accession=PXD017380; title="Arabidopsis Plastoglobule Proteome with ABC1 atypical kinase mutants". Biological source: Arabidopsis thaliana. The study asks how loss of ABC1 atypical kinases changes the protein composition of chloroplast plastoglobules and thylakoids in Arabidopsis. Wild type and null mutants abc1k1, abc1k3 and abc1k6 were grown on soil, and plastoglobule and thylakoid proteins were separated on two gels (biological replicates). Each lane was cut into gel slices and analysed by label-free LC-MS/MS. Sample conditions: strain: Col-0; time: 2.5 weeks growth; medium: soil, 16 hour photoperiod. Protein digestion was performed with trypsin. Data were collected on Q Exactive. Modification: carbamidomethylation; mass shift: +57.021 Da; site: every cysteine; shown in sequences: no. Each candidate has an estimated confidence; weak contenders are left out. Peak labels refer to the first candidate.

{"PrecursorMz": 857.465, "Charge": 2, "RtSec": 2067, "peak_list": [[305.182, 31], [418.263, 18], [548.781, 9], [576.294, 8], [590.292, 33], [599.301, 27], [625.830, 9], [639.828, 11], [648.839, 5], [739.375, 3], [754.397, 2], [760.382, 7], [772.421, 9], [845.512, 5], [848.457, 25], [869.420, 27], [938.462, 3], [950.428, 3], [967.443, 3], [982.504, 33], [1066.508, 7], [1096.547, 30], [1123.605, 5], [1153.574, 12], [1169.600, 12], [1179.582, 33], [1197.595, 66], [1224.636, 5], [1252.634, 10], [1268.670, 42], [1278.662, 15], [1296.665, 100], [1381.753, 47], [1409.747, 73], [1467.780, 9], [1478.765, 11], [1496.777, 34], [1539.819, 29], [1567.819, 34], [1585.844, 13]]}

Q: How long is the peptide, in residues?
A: The peptide has 15 residues.

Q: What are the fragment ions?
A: {"305.182": "y3", "845.512": "y8", "1123.605": "y10", "754.397": "b6", "869.420": "b7", "982.504": "b8", "1096.547": "b9", "548.781": "b9++", "1197.595": "b10", "599.301": "b10++", "1296.665": "b11", "648.839": "b11++", "1409.747": "b12", "1496.777": "b13", "1567.819": "b14", "1179.582": "b10-H2O", "590.292": "b10-H2O++", "1278.662": "b11-H2O", "639.828": "b11-H2O++", "1478.765": "b13-H2O", "1169.600": "a10", "1268.670": "a11", "1381.753": "a12", "1539.819": "a14", "848.457": "prec-H2O++"}

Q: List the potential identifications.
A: ASYLRYDLNTVISAK
How sure: near certain, 99%

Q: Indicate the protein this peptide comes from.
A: Oxygen-evolving enhancer protein 3-2, chloroplastic (PSBQ2, Q41932), residues 163 to 177 (not unique: other genes encoding it, 1).

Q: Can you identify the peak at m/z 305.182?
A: m/z 305.182 corresponds to y3, i.e. the last 3 residues (SAK), charge 1+.

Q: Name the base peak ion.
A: m/z 1296.665 is identified as b11, representing the first 11 residues (ASYLRYDLNTV), charge 1+.